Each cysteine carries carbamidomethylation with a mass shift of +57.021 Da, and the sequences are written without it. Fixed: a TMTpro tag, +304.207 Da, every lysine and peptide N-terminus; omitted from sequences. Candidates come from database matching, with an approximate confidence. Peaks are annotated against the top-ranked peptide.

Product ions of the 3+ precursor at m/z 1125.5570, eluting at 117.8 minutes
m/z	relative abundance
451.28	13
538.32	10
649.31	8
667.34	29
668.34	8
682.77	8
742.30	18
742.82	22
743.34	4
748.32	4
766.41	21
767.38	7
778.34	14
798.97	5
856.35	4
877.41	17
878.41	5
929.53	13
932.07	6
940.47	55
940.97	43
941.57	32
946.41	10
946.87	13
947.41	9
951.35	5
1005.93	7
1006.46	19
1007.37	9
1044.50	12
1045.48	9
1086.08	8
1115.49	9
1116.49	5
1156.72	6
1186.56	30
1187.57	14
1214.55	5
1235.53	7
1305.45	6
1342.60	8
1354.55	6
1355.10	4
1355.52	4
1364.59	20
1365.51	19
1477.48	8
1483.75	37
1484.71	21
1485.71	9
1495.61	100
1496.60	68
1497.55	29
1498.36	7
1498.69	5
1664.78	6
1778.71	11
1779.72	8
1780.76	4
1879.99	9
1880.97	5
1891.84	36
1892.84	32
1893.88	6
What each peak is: 451.28 y1, 538.32 y2, 667.34 y3, 668.34 y3 13C, 682.77 b9^2, 742.82 y11^2, 766.41 y4, 767.38 y4 13C, 778.34 b4, 798.97 y12^2, 856.35 y13^2, 877.41 b5, 878.41 b5 13C, 929.53 y5, 940.47 y15^2, 946.87 b14^2, 1005.93 y16^2, 1006.46 b6, 1007.37 b6 13C, 1044.50 y6, 1045.48 y6 13C, 1086.08 b17-H2O^2, 1115.49 y7, 1116.49 y7 13C, 1186.56 y8, 1187.57 y8 13C, 1214.55 b20-H2O^2, 1235.53 b8, 1364.59 b9, 1365.51 b9 13C, 1483.75 y11, 1484.71 y11 13C, 1495.61 b10, 1496.60 b10 13C, 1778.71 b13, 1779.72 b13 13C, 1879.99 y15, 1880.97 y15 13C, 1891.84 b14, 1892.84 b14 13C
Top hit: CLAEVENDEMPADLPSLAADYVESK (near certain, 99%)
PTMs: only the fixed ones
Formula: C133[13C]14H234N30[15N]4O51S2
Theoretical neutral mass: 3373.6555 Da
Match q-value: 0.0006
Observed mass: 3373.649 Da

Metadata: This sample is of Macaca mulatta origin. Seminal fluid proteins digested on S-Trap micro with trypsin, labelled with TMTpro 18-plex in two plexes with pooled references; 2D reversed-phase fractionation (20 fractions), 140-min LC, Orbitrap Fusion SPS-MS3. Sample conditions: run type: fraction series; material: seminal fluid; mixed conditions: pre-THC, moderate THC, heavy THC and post-discontinuation samples plus pooled reference. Proteins were proteolysed with trypsin. The instrument was Orbitrap Fusion. Fragments were measured at unit resolution, so match them within 0.5 m/z.